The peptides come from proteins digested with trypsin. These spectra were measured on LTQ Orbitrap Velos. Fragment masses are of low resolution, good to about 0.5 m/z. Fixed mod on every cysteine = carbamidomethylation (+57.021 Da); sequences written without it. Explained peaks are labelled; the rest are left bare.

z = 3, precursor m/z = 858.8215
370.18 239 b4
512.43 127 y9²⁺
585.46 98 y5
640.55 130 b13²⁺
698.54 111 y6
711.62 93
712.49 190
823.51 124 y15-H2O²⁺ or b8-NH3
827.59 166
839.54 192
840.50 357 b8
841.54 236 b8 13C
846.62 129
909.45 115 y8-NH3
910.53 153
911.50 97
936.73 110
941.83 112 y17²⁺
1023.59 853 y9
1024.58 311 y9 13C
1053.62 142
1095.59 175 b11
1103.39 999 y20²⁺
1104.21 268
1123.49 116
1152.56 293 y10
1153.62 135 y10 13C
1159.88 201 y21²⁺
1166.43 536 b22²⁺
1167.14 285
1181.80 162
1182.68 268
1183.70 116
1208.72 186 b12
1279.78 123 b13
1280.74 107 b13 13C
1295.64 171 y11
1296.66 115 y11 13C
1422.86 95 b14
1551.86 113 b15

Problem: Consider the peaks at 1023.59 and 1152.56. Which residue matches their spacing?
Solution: Delta = 128.97; match: glutamate (E) (residue mass 129.04).

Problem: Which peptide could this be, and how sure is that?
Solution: NAALPILFAALLAE(me)EPVEIQNVPK, 0.90

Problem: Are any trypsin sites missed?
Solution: Missed cleavages: none.

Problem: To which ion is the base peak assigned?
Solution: For m/z 1103.39, the assignment is y20²⁺: the last 20 residues (PILFAALLAEEPVEIQNVPK), charge 2+.